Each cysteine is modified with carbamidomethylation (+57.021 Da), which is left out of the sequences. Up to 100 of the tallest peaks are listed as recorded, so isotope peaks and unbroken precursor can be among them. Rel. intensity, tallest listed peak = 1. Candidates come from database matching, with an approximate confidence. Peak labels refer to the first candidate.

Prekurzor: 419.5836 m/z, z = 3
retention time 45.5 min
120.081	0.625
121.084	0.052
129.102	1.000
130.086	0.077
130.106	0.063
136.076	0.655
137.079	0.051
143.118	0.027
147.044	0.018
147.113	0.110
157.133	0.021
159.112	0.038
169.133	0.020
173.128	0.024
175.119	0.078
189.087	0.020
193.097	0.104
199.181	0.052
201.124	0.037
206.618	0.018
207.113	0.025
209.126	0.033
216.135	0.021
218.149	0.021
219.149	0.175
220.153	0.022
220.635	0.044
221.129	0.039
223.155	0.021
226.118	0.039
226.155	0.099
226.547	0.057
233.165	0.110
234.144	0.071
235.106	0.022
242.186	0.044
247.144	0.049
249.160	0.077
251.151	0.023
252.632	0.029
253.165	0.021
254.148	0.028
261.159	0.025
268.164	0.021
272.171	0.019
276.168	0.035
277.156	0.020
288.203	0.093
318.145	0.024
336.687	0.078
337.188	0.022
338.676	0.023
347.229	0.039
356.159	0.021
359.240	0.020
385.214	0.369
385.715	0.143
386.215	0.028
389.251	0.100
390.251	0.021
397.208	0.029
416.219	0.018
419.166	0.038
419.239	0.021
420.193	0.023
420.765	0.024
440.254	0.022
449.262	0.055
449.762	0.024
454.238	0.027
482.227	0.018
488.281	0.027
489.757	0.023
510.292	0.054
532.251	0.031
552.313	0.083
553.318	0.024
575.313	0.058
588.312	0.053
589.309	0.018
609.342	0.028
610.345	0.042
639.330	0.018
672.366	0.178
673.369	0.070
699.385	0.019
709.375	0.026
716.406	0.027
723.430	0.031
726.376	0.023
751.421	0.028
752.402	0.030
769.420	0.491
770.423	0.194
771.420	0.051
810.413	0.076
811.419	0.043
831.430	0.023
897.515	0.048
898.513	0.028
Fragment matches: y1 +R = 175.119; y2 +L = 288.203; y3^2 +E = 209.126; y4 +A = 488.281; y5 +S = 575.313; y6 +P = 672.366; y6^2 = 336.687; y7 +P = 769.420; y7^2 = 385.214; y8 +K = 897.515; y8^2 = 449.262; b2 +VF = 247.144; y8-H2O^2 = 440.254; a2 = 219.149; int. FIK = 389.251; int. PPSAE = 482.227; F immonium = 120.081; F immonium isotope = 121.084; a2 isotope = 220.153; y6^2 isotope = 337.188; y7^2 isotope = 385.715; y7^2 2nd isotope = 386.215; int. FIK isotope = 390.251; y8^2 isotope = 449.762; y6 isotope = 673.369; y7 isotope = 770.423; y7 2nd isotope = 771.420; y8 isotope = 898.513
Peptide call: VFIKPPSAELR, 99%
Modifications: none | Molecular formula: C59H97N15O15 | Monoisotopic mass: 1255.7289 Da | Error: +0.1 ppm | Explained intensity: 43% | Cleavages seen: 9 of 10 | From protein: Glutamine-dependent NAD(+) synthetase (nadE, H9UAS8) | Organism: Fervidobacterium pennivorans | Order not shown by the fragments: V1-F2
Further peaks fit a co-eluting peptide: M(ox)RDISEYLSK, charge 3, m/z 419.88; its peaks: y1 = 147.113; y2 = 234.144; y3 = 347.229; y4 = 510.292; b4 = 532.251; y5 = 639.330

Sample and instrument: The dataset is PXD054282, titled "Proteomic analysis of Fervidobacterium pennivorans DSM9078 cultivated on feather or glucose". The sample under study is from Fervidobacterium pennivorans DSM 9078. Experimental condition: strain: DSM 9078; genome: CP003260. Protein cleavage by trypsin. The experiment used Orbitrap Exploris 480 as its mass spectrometer.